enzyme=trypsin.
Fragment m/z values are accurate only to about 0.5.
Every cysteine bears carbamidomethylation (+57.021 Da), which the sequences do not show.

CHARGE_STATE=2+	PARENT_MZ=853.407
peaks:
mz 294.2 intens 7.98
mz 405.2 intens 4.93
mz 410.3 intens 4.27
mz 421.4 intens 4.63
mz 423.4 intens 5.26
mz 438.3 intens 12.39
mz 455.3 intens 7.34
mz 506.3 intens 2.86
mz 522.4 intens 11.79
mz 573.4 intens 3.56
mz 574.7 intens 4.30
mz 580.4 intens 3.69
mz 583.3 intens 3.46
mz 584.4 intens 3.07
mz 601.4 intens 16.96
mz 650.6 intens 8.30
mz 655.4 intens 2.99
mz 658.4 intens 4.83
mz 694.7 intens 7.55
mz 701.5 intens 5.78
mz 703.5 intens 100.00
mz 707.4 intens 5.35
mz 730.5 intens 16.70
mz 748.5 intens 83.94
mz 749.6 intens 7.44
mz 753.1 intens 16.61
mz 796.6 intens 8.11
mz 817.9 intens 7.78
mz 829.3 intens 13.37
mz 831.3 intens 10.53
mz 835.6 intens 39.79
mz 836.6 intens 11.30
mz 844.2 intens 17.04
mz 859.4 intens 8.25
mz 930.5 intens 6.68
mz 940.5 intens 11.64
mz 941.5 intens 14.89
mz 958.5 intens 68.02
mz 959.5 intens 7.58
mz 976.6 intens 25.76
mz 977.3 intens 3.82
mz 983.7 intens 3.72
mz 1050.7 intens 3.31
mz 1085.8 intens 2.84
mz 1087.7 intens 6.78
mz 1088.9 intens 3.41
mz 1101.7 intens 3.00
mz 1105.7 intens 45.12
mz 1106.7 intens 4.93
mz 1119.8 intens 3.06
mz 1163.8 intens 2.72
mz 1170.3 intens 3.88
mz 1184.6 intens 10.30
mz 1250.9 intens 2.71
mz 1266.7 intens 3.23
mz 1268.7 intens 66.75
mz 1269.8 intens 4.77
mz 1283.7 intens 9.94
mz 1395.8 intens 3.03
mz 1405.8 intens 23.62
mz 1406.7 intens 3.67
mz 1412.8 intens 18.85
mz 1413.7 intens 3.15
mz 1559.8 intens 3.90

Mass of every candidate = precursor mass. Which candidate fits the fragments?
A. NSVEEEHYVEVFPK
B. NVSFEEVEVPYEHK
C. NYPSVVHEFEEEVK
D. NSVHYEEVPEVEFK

D: NSVHYEEVPEVEFK. Matched ions (b and y): 8 for A, 4 for B, 6 for C and 20 for D.

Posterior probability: 99%
Fragment assignments: 703.5: y11²⁺; 748.5: y6; 958.5: b8; 1268.7: y10; 1105.7: y9; 976.6: y8; 1405.8: y11; 1412.8: b12; 844.2: parent-H2O²⁺; 601.4: b5; 730.5: b6 or y6-H2O; 753.1: y12²⁺; 941.5: b8-NH3; 438.3: b4; 522.4: y4; 940.5: b8-H2O; 1184.6: b10; 1283.7: b11; 859.4: b7; 796.6: y13²⁺; 294.2: y2; 749.6: y6 M+1; 1087.7: y9-H2O; 930.5: a8; 423.4: y3; 1106.7: y9 M+1; 1269.8: y10 M+1; 421.4: b4-NH3; 410.3: a4; 1559.8: b13; 1406.7: y11 M+1; 573.4: a5; 583.3: b5-H2O; 1088.9: y9-H2O M+1; 1266.7: b11-NH3; 1413.7: b12 M+1; 1395.8: b12-NH3